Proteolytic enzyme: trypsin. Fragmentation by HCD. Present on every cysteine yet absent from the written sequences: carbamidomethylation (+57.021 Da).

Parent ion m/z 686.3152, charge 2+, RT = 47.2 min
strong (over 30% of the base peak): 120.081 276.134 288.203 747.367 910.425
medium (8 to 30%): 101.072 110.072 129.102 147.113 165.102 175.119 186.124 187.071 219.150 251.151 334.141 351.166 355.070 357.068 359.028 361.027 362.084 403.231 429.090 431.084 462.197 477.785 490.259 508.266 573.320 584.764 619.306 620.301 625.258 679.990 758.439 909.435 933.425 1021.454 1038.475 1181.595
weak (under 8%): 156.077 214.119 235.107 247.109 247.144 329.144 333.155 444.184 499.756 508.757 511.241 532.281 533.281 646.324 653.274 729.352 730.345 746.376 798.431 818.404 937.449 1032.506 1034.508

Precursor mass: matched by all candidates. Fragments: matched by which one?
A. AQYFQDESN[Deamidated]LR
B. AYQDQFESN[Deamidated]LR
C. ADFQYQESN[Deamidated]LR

Option C: ADFQYQESN[Deamidated]LR.

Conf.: high
Assigned peaks: {"120.081": "F immonium", "288.203": "y2", "910.425": "y7", "747.367": "y6", "276.134": "int. FQ", "619.306": "y5", "490.259": "y4", "175.119": "y1", "334.141": "b3", "101.072": "Q immonium", "187.071": "b2", "462.197": "b4", "1038.475": "y8", "1021.454": "y8-NH3", "625.258": "b5", "584.764": "y9-NH3²⁺", "403.231": "y3", "511.241": "y8-NH3²⁺", "730.345": "y6-NH3", "729.352": "y6-H2O", "444.184": "b4-H2O"}